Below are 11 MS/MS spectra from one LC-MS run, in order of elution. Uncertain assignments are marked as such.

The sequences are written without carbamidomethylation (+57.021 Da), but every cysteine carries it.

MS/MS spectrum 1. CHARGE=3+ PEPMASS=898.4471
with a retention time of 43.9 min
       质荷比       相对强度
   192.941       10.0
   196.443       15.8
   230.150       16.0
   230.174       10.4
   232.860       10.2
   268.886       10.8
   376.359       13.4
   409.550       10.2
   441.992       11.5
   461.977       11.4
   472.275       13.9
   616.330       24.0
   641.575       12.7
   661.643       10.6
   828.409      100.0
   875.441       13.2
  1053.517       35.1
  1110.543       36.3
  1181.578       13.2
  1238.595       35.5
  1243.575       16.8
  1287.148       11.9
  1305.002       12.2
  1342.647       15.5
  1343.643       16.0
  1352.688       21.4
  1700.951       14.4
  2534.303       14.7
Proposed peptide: TKPTESPQTDSAVIGAGPQPDSGPVEK (90%)
Molecular formula: C114H185N31O44
Taxon: Sparus aurata
Peak assignments: [(230.150, "b2"), (472.275, "y4"), (616.330, "y6"), (828.409, "y8"), (1053.517, "y10"), (1110.543, "y11"), (1181.578, "y12"), (1238.595, "y13"), (1243.575, "b12"), (1342.647, "b13"), (1343.643, "b13 13C")]

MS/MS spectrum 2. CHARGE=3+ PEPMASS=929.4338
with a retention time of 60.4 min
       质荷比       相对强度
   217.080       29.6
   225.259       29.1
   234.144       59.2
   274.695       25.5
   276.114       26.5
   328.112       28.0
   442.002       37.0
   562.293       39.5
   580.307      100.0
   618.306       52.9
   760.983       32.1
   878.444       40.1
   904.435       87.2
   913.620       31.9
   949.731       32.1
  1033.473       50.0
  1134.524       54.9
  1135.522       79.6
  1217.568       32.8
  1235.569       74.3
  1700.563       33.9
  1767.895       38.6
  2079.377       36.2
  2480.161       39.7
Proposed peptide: HTEVLPAEEESESLTTEGTQGPTESK (90%)
Molecular formula: C115H184N30O50
Taxon: Sparus aurata
Peak assignments: [(217.080, "internal-ES"), (234.144, "y2"), (562.293, "b5-H2O"), (580.307, "b5"), (618.306, "y6"), (904.435, "y9"), (1033.473, "y10"), (1134.524, "y11"), (1135.522, "b10"), (1217.568, "y12-H2O"), (1235.569, "y12")]

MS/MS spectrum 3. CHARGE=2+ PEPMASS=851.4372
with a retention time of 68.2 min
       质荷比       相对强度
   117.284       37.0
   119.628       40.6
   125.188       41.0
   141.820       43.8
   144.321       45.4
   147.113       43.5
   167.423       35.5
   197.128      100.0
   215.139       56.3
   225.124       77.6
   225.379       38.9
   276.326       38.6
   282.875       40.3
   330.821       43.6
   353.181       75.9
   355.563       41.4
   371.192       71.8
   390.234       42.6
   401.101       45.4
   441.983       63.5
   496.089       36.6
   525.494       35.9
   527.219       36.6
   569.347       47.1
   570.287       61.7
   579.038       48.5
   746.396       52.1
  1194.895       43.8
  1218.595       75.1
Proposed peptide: ELQLTQNELQDSGVK (90%)
Molecular formula: C71H120N20O28
Taxon: Sparus aurata
Peak assignments: [(147.113, "y1"), (215.139, "a2"), (225.124, "b2-H2O"), (353.181, "b3-H2O"), (371.192, "b3"), (390.234, "y4"), (746.396, "y7"), (1218.595, "y11")]

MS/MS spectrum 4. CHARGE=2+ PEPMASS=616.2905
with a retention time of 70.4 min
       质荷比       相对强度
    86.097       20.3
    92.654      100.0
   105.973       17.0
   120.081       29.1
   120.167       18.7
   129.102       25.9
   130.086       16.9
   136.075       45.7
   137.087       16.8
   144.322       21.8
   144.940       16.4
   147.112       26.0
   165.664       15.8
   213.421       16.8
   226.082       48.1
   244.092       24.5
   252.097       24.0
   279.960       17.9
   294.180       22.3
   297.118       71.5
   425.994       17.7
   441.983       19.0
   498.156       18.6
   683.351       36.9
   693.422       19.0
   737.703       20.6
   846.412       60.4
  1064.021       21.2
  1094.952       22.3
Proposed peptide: ENAAYNQFFK (99%)
Molecular formula: C57H78N14O17
Taxon: Sparus aurata
Peak assignments: [(120.081, "immonium F"), (129.102, "y1-H2O"), (130.086, "y1-NH3"), (136.075, "immonium Y"), (147.112, "y1"), (226.082, "b2-H2O"), (244.092, "b2"), (294.180, "y2"), (297.118, "b3-H2O"), (683.351, "y5"), (846.412, "y6")]

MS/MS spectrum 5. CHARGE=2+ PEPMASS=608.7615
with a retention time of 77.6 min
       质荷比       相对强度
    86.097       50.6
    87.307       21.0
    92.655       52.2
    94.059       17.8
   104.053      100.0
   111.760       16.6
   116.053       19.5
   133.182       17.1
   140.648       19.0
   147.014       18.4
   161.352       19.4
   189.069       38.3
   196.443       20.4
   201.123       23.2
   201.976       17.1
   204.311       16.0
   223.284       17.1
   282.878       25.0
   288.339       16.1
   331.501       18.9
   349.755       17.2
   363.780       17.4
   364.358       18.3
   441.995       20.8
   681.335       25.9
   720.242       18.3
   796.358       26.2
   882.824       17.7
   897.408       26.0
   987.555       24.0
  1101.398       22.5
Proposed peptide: MGMTDVFCGAK (90%)
Molecular formula: C50H81N13O16S3
Taxon: Sparus aurata
Peak assignments: [(104.053, "immonium M"), (189.069, "b2"), (201.123, "y2-NH3"), (681.335, "y6"), (796.358, "y7"), (897.408, "y8")]

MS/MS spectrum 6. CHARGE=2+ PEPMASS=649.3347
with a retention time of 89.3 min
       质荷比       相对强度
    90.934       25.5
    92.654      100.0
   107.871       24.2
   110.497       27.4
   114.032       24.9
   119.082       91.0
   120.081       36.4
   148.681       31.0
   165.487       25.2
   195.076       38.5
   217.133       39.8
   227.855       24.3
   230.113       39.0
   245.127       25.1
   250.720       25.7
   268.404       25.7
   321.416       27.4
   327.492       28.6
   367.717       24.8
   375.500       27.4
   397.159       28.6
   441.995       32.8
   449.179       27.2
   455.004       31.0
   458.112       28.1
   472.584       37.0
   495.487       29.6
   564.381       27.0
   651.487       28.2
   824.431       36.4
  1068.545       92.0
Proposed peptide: TQPFFASCVLK (60%); or another sequence or form (40%)
Peak assignments: [(120.081, "immonium F"), (230.113, "b2"), (824.431, "y7"), (1068.545, "y9")]

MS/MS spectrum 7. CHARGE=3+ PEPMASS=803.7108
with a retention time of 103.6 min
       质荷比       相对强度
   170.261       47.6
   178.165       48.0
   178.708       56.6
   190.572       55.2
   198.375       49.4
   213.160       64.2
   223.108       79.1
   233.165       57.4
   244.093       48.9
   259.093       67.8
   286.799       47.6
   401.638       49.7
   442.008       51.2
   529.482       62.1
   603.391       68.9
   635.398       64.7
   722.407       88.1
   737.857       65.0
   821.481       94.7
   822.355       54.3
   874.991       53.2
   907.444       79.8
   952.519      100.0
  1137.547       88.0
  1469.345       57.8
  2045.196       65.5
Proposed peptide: FICLHNGGDEDQAMVGYEIIK (60%); or another sequence or form (40%)
Peak assignments: [(233.165, "a2"), (722.407, "y6"), (821.481, "y7"), (952.519, "y8")]

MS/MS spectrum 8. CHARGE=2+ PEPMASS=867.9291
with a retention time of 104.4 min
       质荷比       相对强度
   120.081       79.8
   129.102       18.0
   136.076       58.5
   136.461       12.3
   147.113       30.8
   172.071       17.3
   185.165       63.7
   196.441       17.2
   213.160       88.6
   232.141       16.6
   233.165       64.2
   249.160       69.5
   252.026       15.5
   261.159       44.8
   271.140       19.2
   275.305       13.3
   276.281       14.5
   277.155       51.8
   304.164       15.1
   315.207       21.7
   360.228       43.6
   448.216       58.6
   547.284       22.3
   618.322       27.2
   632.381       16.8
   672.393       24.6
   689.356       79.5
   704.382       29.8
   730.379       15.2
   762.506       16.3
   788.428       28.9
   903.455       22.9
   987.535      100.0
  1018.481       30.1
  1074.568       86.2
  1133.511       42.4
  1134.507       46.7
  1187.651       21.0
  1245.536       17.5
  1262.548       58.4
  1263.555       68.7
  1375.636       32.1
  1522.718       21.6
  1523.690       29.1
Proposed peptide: VIFLEDDDVAAVSEGR (99%)
Molecular formula: C75H119N19O28
Taxon: Sparus aurata
Peak assignments: [(120.081, "immonium F"), (185.165, "a2"), (213.160, "b2"), (232.141, "y2"), (233.165, "internal-IF-CO"), (261.159, "internal-IF"), (360.228, "b3"), (448.216, "y4"), (547.284, "y5"), (618.322, "y6"), (689.356, "y7"), (788.428, "y8"), (903.455, "y9"), (1018.481, "y10"), (1133.511, "y11"), (1134.507, "y11 13C"), (1245.536, "y12-NH3"), (1262.548, "y12"), (1263.555, "y12 13C"), (1375.636, "y13")]
Probably co-isolated: LYVGNLSPSVTVEDLK (2+, m/z 867.47): y1 147.113, b2 277.155, y6 704.382, y9 987.535, y10 1074.568, y11 1187.651

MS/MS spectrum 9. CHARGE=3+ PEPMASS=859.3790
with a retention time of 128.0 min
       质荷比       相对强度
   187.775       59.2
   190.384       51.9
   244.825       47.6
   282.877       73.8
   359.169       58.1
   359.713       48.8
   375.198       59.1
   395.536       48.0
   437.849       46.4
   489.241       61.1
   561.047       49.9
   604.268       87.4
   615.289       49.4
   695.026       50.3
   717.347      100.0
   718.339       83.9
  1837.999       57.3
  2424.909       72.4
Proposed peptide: NPFQQNMLSM[Oxidation]SECYILDNGGNK (55%); or NPFQQNM[Oxidation]LSMSECYILDNGGNK (30%)
Taxon: Sparus aurata
Peak assignments, assuming the first: [(359.169, "b3"), (375.198, "y4"), (489.241, "y5"), (604.268, "y6"), (615.289, "b5"), (717.347, "y7")]

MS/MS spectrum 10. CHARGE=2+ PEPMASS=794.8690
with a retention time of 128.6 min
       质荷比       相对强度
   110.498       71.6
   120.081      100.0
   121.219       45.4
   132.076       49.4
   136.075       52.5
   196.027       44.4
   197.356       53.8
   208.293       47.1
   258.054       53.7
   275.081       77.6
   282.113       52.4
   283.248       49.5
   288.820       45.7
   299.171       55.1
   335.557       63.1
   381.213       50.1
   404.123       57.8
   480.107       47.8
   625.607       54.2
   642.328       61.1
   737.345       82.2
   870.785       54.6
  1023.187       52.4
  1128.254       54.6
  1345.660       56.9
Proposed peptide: NCETDTIINFFSK (90%)
Molecular formula: C69H105N17O24S
Taxon: Sparus aurata
Peak assignments: [(120.081, "immonium F"), (258.054, "b2-NH3"), (275.081, "b2"), (381.213, "y3"), (404.123, "b3"), (642.328, "y5")]

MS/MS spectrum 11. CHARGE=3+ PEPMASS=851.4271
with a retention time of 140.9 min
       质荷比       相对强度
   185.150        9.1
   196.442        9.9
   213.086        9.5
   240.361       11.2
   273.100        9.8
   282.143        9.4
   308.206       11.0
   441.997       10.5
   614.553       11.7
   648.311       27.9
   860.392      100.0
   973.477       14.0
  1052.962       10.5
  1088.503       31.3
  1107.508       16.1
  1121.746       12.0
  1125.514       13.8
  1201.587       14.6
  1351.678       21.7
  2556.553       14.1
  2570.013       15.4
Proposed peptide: SVSVDLNHDASLLIDIPDALCER (90%)
Molecular formula: C108H178N30O39S
Taxon: Sparus aurata
Peak assignments: [(213.086, "internal-PD"), (648.311, "y5"), (860.392, "y7"), (973.477, "y8"), (1088.503, "y9"), (1107.508, "b11-H2O"), (1125.514, "b11"), (1201.587, "y10"), (1351.678, "b13")]

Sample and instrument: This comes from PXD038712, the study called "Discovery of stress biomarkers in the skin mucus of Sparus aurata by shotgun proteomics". The biological material was derived from Sparus aurata. Experimental condition: material: skin mucus; treatment: hypoxia. The peptides result from digestion with trypsin. What were the spectra measured on? Q Exactive.